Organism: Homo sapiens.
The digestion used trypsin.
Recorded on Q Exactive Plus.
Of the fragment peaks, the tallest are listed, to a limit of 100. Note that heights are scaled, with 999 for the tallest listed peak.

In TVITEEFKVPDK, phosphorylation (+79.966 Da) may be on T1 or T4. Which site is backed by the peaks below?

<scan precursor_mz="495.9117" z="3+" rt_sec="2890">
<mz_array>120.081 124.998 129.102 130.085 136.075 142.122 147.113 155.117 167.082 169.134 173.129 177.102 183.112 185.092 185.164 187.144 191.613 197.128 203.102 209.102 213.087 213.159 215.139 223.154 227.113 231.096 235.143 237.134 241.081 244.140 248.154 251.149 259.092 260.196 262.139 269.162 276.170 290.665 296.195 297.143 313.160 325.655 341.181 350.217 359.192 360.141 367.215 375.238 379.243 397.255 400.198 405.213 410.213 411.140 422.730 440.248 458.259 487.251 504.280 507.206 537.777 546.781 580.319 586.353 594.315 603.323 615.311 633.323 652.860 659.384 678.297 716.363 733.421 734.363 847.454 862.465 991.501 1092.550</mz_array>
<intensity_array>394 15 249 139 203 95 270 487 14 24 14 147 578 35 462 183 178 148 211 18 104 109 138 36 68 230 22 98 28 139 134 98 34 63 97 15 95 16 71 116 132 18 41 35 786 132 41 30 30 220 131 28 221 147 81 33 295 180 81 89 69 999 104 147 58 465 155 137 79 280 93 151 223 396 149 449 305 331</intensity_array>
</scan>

Modified at T1: T[Phospho]VITEEFKVPDK. y9++ at 546.781, y10++ at 603.323 and y9 at 1092.550: consistent with T1, not with T4.

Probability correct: 0.99
Fragment ions:
ion	m/z
y9++	546.781
y3	359.192
b2-H3PO4	183.112
y10++	603.323
VI-CO internal	185.164
y7	862.465
immonium F	120.081
y9	1092.550
y8	991.501
y4	458.259
y1	147.113
y1-H2O	129.102
TE internal	231.096
y6	733.421
TE-CO internal	203.102
IT-CO internal	187.144
y8-H2O++	487.251
VP internal	197.128
y5	586.353
y1-NH3	130.085
IT internal	215.139
TEE internal	360.141
VI internal	213.159
PD internal	213.087
y2	262.139
FK internal	276.170
TEEF internal	507.206
y7-H2O++	422.730
EFKV internal	504.280
y11++	652.860
b3-H3PO4	296.195
y9-H2O++	537.777
y10-H2O++	594.315
y6++	367.215
y3-H2O	341.181
PD-CO internal	185.092
EE internal	259.092
y4-H2O	440.248
FKV internal	375.238
EE-H2O internal	241.081
EFK internal	405.213
VP-CO internal	169.134